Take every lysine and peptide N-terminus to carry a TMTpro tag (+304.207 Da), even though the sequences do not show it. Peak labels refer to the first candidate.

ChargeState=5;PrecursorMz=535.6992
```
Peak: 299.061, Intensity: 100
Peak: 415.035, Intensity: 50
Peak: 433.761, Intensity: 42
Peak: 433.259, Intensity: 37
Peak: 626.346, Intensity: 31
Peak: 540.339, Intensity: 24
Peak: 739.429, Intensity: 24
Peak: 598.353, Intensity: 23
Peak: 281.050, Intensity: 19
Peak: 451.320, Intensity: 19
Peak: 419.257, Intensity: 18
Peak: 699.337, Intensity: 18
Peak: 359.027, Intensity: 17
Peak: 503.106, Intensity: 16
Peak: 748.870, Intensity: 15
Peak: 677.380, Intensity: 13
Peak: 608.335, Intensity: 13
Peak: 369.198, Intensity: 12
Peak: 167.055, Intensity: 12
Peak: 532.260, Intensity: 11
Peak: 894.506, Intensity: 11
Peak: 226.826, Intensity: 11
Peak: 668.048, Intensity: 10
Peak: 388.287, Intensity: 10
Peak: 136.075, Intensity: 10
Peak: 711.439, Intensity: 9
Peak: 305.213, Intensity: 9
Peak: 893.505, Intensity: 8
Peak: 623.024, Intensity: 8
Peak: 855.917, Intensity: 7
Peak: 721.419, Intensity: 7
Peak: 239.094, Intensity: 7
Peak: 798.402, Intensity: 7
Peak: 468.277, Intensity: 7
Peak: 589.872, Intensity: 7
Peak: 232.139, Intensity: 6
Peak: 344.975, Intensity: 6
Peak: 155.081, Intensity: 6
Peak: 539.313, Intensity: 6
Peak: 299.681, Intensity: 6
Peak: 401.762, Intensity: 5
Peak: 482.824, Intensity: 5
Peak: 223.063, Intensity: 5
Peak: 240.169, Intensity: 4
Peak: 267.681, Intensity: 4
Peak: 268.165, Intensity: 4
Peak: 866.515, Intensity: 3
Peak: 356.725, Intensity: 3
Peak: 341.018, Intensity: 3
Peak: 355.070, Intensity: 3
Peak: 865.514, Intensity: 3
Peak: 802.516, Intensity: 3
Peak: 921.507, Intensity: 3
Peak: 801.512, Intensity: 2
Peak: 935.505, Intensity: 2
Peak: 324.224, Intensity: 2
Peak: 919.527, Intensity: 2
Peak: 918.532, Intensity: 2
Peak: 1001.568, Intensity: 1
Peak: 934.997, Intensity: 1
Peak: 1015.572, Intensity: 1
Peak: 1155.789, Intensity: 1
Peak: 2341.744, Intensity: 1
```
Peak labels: 136.075 Y immonium | 232.139 y2 | 305.213 intact tag | 369.198 y3 | 419.257 b1 | 482.824 b3++ | 532.260 y4 | 540.339 b4++ | 589.872 b5++ | 623.024 b11+++ | 677.380 b12+++ | 699.337 y11++ | 748.870 y12++ | 798.402 y13++ | 855.917 y14++ | 1015.572 b12++
Candidate: NIKDVVFDRNGYLYHGR
Confidence: confident
Alternatives: none in contention
Precursor mass error: -1.5 ppm
Matched intensity: 23%
Cleavages seen: 10 of 16
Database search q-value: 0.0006
Source protein: Large ribosomal subunit protein uL18 (rplR, Q6MJ28)
Observed mass: 2673.460 Da
Another precursor seems to contribute: YASLPGIM(+15.99)K, 3+, precursor 535.32. Ions: 451.320 y1 | 539.313 b2 | 598.353 y2 | 626.346 b3 | 711.439 y3 | 739.429 b4 | 865.514 y5 | 893.505 b6

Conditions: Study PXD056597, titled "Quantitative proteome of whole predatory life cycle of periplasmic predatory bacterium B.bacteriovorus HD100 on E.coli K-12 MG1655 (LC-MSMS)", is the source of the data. The biological source of the sample is Bdellovibrio bacteriovorus HD100. Recorded for this sample: strain: HD100 and K-12 MG1655; material: cell pellet; genotype: wild type; medium: Ca/HEPES buffer. Proteins were cut into peptides with trypsin. Run on Orbitrap Fusion Lumos.